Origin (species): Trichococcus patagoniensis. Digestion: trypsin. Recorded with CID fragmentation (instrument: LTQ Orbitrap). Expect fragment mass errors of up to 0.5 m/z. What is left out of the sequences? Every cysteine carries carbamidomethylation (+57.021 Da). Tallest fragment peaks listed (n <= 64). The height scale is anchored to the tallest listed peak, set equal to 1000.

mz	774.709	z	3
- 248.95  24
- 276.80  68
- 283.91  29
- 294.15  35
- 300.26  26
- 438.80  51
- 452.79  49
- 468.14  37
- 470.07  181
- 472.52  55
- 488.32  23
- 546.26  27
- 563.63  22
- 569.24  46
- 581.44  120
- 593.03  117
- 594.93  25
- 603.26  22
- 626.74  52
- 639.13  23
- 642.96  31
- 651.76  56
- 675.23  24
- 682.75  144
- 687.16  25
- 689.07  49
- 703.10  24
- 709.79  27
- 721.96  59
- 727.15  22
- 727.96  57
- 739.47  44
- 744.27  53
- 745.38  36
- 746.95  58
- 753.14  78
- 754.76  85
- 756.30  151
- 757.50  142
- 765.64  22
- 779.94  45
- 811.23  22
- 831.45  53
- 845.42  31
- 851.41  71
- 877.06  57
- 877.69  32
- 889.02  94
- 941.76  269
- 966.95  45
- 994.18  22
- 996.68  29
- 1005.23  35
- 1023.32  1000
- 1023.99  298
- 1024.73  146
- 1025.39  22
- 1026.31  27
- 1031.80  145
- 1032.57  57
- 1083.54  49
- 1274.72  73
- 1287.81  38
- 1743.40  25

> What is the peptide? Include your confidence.
YIYEDAITTDIPFHFDSFK
Probability correct: 0.99
Next best: none

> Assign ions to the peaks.
y2 at 294.15 | b10(2+) at 593.03 | y10(2+) at 626.74 | y17(3+) at 682.75 | y12(2+) at 727.96 | y15(2+) at 877.69 | y16(2+) at 941.76 | y17(2+) at 1023.32 | y8 at 1024.73

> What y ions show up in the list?
y2, y8, y10, y12, y15, y16 and y17.